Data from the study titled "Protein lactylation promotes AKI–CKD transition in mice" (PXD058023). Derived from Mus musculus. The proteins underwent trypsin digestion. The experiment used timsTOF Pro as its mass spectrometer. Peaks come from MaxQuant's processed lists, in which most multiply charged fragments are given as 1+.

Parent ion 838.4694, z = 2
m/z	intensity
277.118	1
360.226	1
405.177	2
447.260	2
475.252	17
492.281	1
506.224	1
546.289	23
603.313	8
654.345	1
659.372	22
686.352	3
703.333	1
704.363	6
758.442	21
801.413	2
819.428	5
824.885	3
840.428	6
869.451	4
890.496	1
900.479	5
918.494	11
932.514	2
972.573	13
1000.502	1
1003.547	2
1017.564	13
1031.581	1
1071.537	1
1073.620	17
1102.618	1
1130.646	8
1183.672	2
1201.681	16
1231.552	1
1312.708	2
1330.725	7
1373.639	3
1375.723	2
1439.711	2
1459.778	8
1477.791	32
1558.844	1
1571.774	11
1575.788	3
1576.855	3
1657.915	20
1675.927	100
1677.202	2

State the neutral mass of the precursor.
By the relation M = (m/z − 1.00728) × 2, M is 1674.924 Da.

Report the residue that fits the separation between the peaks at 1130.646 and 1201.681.
That is a gap of 71.035, so it matches alanine (A) (residue mass 71.037).

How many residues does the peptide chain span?
Number of residues: 14.

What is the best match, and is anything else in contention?
VVFEQTK(hib)VIADNVK (prob. 0.90)

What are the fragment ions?
360.226 = y3, 546.289 = y5, 659.372 = y6, 758.442 = y7, 972.573 = y8, 1073.620 = y9, 1330.725 = y11, 1477.791 = y12, 1576.855 = y13, 475.252 = b4, 603.313 = b5, 704.363 = b6, 918.494 = b7, 1017.564 = b8, 1130.646 = b9, 1201.681 = b10, 1312.708 = y11-18, 1459.778 = y12-18, 1558.844 = y13-18, 686.352 = b6-18, 900.479 = b7-18, 1183.672 = b10-18, 447.260 = a4, 890.496 = a7, 1675.927 = precursor, 277.118 = FE internal, 405.177 = FEQ internal, 506.224 = FEQT internal

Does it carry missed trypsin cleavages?
It has none.